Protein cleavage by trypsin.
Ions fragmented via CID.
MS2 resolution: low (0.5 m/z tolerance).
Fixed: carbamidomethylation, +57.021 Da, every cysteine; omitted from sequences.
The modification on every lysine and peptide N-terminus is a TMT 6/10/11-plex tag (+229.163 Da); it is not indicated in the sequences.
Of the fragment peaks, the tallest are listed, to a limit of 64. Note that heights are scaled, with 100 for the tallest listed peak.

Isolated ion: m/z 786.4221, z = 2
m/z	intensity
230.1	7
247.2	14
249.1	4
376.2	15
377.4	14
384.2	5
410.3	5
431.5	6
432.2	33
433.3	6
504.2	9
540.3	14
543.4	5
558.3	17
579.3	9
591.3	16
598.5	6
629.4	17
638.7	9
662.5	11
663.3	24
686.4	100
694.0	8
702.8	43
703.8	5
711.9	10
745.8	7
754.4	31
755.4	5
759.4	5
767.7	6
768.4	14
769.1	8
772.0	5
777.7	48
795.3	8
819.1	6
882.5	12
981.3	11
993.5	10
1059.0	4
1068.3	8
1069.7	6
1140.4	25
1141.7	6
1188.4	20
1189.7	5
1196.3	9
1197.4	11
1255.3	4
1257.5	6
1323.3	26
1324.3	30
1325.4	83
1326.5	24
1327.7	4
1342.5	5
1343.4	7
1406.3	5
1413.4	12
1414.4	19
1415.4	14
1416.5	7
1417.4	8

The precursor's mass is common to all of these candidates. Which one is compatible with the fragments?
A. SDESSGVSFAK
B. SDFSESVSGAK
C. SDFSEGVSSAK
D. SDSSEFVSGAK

Candidate B: SDFSESVSGAK. For the b and y ions, the match counts are 5 for A, 14 for B, 9 for C and 10 for D.

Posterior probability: 0.99
Fragment ions:
376.2  y1
432.2  b2
433.3  b2 iso1
504.2  y3
579.3  b3
591.3  y4
759.4  y6-H2O
777.7  precursor-H2O 2+
795.3  b5
882.5  b6
981.3  b7
993.5  y8
1068.3  b8
1140.4  y9
1196.3  b10